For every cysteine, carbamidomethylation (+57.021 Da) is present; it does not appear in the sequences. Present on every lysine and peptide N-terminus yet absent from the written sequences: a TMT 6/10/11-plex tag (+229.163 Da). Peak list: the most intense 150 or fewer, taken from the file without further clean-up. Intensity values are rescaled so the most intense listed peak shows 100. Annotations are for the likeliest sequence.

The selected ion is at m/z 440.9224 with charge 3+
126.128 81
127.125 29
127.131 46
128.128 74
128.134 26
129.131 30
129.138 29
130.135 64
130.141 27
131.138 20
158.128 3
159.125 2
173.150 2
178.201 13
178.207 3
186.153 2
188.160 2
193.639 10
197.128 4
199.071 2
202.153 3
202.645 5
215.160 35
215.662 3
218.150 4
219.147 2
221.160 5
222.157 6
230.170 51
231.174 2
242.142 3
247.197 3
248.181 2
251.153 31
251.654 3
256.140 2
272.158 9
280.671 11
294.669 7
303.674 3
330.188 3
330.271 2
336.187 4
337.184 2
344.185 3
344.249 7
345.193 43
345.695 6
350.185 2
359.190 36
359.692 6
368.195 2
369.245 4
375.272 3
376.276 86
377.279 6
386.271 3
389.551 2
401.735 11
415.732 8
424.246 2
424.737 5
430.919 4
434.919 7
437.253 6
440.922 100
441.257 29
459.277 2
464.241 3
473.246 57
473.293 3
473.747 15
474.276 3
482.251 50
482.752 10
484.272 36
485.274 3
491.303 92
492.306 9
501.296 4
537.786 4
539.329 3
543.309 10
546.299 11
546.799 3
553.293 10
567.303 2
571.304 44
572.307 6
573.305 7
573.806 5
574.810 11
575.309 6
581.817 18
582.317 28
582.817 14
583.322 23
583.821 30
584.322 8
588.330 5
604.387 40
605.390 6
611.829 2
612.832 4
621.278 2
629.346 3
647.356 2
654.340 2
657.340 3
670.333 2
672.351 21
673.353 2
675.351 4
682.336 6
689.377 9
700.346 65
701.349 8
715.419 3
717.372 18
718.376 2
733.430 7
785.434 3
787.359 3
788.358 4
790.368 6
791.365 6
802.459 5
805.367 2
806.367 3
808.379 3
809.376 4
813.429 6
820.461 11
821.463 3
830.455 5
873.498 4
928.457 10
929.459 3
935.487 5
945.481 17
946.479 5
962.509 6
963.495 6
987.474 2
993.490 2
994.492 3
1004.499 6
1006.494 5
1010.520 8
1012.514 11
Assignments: {"376.276": "y1", "491.303": "y2", "604.387": "y3", "733.430": "y4", "820.461": "y5", "935.487": "y6", "386.271": "b1", "193.639": "b1^2", "501.296": "b2", "251.153": "b2^2", "588.330": "b3", "294.669": "b3^2", "717.372": "b4", "359.190": "b4^2", "830.455": "b5", "415.732": "b5^2", "945.481": "b6", "473.246": "b6^2", "473.293": "y2-H2O", "474.276": "y2-NH3", "715.419": "y4-H2O", "484.272": "b2-NH3", "571.304": "b3-NH3", "700.346": "b4-NH3", "350.185": "b4-H2O^2", "813.429": "b5-NH3", "928.457": "b6-NH3", "464.241": "b6-H2O^2", "689.377": "a4", "802.459": "a5", "434.919": "precursor-H2O^3", "440.922": "precursor^3", "230.170": "cleaved tag", "126.128": "reporter", "127.125": "reporter", "127.131": "reporter", "128.128": "reporter", "128.134": "reporter", "129.131": "reporter", "129.138": "reporter", "130.135": "reporter", "130.141": "reporter", "131.138": "reporter", "231.174": "cleaved tag+i", "251.654": "b2^2+i", "359.692": "b4^2+i", "377.279": "y1+i", "441.257": "precursor^3+i", "473.747": "b6^2+i", "485.274": "b2-NH3+i", "492.306": "y2+i", "572.307": "b3-NH3+i", "605.390": "y3+i", "701.349": "b4-NH3+i", "718.376": "b4+i", "821.463": "y5+i", "929.459": "b6-NH3+i", "946.479": "b6+i"}
Best candidate: RDSELDK - very strong, 99%
Molecular formula: C50[13C]8H99N13[15N]2O19
Bonds covered: 6 of 6
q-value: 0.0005
Precursor neutral mass: 1319.745 Da
Residues the ladder does not order: none

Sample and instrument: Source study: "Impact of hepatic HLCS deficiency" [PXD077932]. Derived from Mus musculus. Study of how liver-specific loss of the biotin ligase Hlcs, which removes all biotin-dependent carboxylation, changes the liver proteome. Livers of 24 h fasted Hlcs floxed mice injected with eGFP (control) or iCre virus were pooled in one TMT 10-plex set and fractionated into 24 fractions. The sample: run type: fraction series; material: liver; genotype: Hlcs floxed; time: 24 h fasted; tmt mix: eGFP-injected control and iCre-injected Hlcs liver knockout; fraction: 22. Proteins were digested with trypsin. Measured on Orbitrap Fusion Lumos (HCD).